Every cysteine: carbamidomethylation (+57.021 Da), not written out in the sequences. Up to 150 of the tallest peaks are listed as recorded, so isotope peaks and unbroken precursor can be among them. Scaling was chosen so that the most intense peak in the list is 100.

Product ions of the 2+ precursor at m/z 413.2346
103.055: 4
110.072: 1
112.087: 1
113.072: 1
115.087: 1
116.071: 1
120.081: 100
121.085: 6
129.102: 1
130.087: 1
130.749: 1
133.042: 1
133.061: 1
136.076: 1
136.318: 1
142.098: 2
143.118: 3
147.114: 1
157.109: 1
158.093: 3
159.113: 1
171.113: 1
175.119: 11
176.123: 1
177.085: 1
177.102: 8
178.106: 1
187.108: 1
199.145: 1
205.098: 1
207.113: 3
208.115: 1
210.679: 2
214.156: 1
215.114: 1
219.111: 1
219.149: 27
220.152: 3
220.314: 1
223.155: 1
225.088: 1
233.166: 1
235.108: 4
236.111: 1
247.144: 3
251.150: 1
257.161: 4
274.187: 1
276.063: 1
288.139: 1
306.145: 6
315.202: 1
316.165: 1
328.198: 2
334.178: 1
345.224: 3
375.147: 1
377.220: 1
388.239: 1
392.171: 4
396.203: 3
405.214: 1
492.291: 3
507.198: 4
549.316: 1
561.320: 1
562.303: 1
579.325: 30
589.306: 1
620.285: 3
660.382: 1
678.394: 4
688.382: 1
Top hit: FVSFAVR
Confidence: very high
Mods: none
Formula: C40H60N10O9
Calculated monoisotopic mass: 824.4545 Da
Observed mass: 824.455 Da
Order not shown by the fragments: none
Identified fragments:
- y1, 175.119
- y2, 274.187
- y3, 345.224
- y4, 492.291
- y5, 579.325
- y6, 678.394
- b2, 247.144
- b3, 334.178
- y1-H2O, 157.109
- y1-NH3, 158.093
- y2-NH3, 257.161
- y3-NH3, 328.198
- y5-H2O, 561.320
- y5-NH3, 562.303
- y6-H2O, 660.382
- b3-H2O, 316.165
- a2, 219.149
- int(AV-CO), 143.118
- int(VS-CO), 159.113
- int(AV), 171.113
- int(VS), 187.108
- int(SF-CO), 207.113
- int(FA), 219.111
- int(SF), 235.108
- int(SFA), 306.145
- int(VSFA), 405.214
- imm R-NH3, 112.087
- imm F, 120.081
- imm F 13C, 121.085
- y1 13C, 176.123
- int(SF-CO) 13C, 208.115
- a2 13C, 220.152
- int(SF) 13C, 236.111

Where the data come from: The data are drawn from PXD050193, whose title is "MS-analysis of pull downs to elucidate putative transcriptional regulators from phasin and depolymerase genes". The sample originates from Cupriavidus necator H16. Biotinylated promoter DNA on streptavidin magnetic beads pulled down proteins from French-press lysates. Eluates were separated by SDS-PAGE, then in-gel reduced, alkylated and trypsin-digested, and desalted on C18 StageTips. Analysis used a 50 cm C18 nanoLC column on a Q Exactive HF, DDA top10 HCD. Sample details: strain: Re2058/pCB113 (derived from H16); material: promoter pull-down eluate from crude protein extract; medium: mineral salts medium with canola oil and urea; treatment: promoter DNA pull-down. Cleavage enzyme: trypsin. Spectra from Q Exactive HF. Fragment peaks have been charge-reduced to 1+ wherever their charge could be determined.